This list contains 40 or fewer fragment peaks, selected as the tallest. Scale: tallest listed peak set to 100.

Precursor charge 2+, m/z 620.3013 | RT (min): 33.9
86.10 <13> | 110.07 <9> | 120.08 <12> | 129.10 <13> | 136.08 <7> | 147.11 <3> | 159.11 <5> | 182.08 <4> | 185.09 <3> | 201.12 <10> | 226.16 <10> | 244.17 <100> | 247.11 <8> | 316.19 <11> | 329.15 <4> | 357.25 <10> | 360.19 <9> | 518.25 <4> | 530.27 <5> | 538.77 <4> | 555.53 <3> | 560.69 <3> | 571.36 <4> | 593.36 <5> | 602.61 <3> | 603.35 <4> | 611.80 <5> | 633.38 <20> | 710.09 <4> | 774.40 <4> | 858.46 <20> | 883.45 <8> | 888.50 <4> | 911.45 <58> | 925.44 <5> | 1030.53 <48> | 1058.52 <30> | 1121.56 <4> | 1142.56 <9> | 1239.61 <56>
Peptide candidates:
- TQKRMEHFY, 90%
Molecular formula: C55H82N16O15S
Monoisotopic mass: 1238.5866 Da
Mass error: +1.1 ppm
Intensity explained: 34%
Cleavages seen: 3 of 8
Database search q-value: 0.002
Taxon: Homo sapiens
Neutral mass: 1238.588 Da
Assignments:
y(1)+: 182.08
y(2)+: 329.15
b(6)+: 774.40
b(7)+: 911.45
b(8)+: 1058.52
a(7)+: 883.45
a(8)+: 1030.53
imm(H): 110.07
imm(F): 120.08
imm(Y): 136.08

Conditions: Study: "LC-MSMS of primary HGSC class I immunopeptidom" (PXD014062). Sample source (organism): Homo sapiens. Sample details: material: ovarian tumor tissue; clinical group: high-grade serous ovarian carcinoma; extract: MHC class I immunoprecipitated peptides (W6/32). The peptides under study were measured in the absence of a protease digestion step. The measurements were made on Q Exactive HF.